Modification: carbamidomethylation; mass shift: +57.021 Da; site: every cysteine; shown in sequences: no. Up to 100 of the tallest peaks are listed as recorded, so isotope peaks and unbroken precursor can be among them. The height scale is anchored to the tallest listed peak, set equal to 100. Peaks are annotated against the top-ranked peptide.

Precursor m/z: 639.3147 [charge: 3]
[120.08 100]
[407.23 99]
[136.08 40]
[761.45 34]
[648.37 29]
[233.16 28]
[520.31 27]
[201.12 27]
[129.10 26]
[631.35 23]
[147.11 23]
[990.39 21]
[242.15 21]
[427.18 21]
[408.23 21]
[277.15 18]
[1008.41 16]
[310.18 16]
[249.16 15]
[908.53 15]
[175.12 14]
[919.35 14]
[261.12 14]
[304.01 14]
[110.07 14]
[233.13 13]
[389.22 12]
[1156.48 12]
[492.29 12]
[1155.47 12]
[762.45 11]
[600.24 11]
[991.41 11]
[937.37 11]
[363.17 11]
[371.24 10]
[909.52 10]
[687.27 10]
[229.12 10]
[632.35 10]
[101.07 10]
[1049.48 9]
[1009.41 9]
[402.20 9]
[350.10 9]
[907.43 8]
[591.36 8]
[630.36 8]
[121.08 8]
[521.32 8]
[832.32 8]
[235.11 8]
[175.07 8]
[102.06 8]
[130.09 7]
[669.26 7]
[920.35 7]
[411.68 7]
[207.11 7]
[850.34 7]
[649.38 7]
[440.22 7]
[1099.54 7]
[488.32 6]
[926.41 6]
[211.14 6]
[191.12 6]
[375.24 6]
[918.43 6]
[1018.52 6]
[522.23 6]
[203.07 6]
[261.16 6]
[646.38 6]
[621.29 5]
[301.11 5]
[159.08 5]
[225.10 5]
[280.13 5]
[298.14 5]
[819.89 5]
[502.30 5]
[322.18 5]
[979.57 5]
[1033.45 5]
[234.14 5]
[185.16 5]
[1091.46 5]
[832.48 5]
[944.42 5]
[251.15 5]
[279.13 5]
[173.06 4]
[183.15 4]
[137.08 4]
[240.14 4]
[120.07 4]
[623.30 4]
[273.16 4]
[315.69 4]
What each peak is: y1 +K 147.11, y2 +Y 310.18, y3 +P 407.23, y4 +L 520.31, y5 +Q 648.37, y6 +I 761.45, y8 +AF 979.57, b2 +DS 203.07, b3 +M(+15.99) 350.10, b5 +IH 600.24, b6 +S 687.27, b7 +Y 850.34, b8 +S 937.37, b9 +A 1008.41, b10 +F 1155.47, y1-18 129.10, y1-17 130.09, y3-18 389.22, y4-18 502.30, y5-17 631.35, b6-18 669.26, b7-18 832.32, b9-64 944.42, b9-18 990.39, a2 175.07, int SA 159.08, int LP-28 183.15, int LP 211.14, int HS 225.10, int PY-28 233.13, int FI-28 233.16, int IQ 242.15, int IH 251.15, int PY 261.12, int FI 261.16, imm Q 101.07, imm H 110.07, imm F 120.08, imm Y 136.08, imm F M+1 121.08, imm Y M+1 137.08, y3 M+1 408.23, y4 M+1 521.32, y5-17 M+1 632.35, y5 M+1 649.38, y6 M+1 762.45, b9 M+1 1009.41, b10 M+1 1156.48
What it could be: {"DSM(+15.99)IHSYSAFIQLPYK": 0.99}
Mods: oxidation on M3 | Calculated mass: 1914.9186 Da | Backbone bonds with an ion: 13 of 15 | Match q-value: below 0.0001 | Organism: Helicobacter cinaedi | Neutral mass: 1914.922 Da | Residues the ladder does not order: D1-S2, I4-H5

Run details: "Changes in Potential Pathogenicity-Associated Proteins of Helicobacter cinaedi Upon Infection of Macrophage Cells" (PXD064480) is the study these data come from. The sample was prepared from Helicobacter cinaedi CCUG 18818 = ATCC BAA-847. Sample conditions: strain: ATCC BAA-847. Digested with trypsin. Acquisition instrument: Q Exactive HF.